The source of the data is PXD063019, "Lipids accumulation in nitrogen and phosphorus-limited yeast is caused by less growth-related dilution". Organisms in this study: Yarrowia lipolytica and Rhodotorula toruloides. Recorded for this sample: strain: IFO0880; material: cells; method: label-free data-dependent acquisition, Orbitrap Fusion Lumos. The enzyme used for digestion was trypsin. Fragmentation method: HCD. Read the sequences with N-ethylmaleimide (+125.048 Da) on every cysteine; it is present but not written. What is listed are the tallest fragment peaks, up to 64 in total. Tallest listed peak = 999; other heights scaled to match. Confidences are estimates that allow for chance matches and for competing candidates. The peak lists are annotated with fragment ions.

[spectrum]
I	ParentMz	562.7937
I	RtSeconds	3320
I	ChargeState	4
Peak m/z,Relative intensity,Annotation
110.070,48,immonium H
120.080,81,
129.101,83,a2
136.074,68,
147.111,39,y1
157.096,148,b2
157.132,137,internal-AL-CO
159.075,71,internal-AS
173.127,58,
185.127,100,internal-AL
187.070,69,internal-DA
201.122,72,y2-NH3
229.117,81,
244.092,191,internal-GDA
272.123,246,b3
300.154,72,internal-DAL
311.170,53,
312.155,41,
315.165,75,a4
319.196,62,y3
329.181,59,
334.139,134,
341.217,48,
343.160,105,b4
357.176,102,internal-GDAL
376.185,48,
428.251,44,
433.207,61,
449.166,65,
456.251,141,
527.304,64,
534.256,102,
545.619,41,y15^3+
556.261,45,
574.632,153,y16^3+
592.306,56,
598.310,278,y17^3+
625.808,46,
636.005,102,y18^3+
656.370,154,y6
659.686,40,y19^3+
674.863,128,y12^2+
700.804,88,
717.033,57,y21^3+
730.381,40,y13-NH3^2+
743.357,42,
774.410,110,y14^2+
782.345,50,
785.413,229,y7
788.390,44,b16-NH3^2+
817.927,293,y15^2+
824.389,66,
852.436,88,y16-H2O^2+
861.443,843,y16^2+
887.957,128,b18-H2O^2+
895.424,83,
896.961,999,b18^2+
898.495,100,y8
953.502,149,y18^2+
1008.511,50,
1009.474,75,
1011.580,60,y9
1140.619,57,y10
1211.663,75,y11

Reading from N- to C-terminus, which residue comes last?
Lysine (K).

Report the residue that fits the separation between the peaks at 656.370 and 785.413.
That is a gap of 129.043, so it matches glutamate (E) (residue mass 129.043).

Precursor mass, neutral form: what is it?
(m/z − 1.00728) × 4 = 2247.146 Da.

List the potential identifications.
VGDALASSAQHAELLESIHTAK (prob. 99%)

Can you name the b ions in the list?
b2, b3, b4 and b18.

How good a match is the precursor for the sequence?
Expected m/z 562.7947; deviation -1.7 ppm.

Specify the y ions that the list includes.
y1, y3, y6, y7, y8, y9, y10, y11, y12, y14, y15, y16, y17, y18, y19 and y21.